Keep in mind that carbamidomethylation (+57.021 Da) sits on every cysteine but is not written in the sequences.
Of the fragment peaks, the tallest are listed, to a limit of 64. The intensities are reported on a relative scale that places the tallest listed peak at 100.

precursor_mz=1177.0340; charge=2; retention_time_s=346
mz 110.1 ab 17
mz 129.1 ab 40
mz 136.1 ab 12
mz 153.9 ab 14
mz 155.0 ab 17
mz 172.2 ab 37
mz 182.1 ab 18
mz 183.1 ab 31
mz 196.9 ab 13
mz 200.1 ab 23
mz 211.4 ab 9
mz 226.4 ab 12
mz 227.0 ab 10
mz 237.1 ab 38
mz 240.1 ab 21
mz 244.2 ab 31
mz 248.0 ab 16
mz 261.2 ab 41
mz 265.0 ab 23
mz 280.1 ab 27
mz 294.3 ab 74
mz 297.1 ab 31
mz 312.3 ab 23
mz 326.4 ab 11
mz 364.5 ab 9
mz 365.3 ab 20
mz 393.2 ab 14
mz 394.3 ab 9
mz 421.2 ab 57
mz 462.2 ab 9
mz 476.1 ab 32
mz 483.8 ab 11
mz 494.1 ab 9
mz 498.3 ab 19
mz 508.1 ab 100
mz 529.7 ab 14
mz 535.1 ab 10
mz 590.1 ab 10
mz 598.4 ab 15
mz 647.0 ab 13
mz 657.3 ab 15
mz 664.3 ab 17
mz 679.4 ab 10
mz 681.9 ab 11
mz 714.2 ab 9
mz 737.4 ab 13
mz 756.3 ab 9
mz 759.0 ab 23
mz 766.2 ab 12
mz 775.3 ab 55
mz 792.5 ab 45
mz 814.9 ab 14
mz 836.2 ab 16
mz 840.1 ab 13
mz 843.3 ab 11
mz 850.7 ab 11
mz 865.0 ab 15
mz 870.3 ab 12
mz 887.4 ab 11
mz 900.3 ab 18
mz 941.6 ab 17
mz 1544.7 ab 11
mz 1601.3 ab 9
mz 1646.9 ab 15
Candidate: QAPLTYEKEEEQDQGVSCNK 90%
Mass error: -0.2 ppm; Share of listed intensity explained: 41%; Bonds covered: 7 of 19
Annotation:
- y1-H2O, 129.1
- imm Y, 136.1
- a2, 172.2
- b2-H2O, 182.1
- b2-NH3, 183.1
- b2, 200.1
- y2-NH3, 244.2
- y2, 261.2
- b3-NH3, 280.1
- b3, 297.1
- b4-NH3, 393.2
- y3, 421.2
- y4, 508.1
- b6-NH3, 657.3
- y6, 664.3
- y7, 792.5
- b13-NH3, 1544.7

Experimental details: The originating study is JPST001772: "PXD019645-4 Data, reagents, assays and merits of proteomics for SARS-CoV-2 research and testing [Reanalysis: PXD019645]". Cell lysates digested, fractionated, analysed by LC-MS/MS on an Orbitrap Fusion Lumos. Digested with trypsin. The measurements were made on Orbitrap Fusion Lumos. Expect fragment mass errors of up to 0.5 m/z.